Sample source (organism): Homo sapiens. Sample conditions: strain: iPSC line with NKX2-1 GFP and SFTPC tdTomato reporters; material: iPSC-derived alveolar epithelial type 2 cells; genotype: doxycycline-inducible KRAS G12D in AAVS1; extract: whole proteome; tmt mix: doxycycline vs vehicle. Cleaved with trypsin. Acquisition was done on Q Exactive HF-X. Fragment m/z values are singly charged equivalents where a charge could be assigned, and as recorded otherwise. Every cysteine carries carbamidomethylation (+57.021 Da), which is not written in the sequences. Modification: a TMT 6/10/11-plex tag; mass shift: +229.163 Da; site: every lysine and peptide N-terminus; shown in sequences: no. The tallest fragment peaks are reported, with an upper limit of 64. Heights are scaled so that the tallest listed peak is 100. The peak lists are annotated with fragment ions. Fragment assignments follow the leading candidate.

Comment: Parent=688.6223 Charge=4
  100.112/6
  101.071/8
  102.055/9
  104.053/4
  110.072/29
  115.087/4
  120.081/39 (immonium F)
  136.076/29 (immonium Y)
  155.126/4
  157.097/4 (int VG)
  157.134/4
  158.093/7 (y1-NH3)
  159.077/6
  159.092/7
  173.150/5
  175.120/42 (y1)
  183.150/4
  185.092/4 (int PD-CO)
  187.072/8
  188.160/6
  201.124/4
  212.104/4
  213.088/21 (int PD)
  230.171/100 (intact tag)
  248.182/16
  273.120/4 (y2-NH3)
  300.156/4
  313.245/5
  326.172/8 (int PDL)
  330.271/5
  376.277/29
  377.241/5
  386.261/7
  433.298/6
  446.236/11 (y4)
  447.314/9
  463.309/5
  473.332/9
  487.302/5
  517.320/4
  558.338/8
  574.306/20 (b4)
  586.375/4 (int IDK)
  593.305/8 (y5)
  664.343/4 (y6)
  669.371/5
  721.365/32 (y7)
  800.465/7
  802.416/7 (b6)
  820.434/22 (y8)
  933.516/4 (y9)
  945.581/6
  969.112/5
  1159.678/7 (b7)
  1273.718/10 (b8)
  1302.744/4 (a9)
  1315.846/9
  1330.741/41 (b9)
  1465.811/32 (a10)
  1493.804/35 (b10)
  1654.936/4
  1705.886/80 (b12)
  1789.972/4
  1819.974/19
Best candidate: GATDIDKNGYPDLIVGAFGVDR (0.99)
Formula: C117[13C]8H197N29[15N]2O38
Monoisotopic mass: 2750.4645 Da
Precursor mass error: -1.6 ppm
Backbone bonds with an ion: 14 of 21
Protein match: Integrin alpha-V (ITGAV, P06756)
Location: 440-461
Neutral mass: 2750.460 Da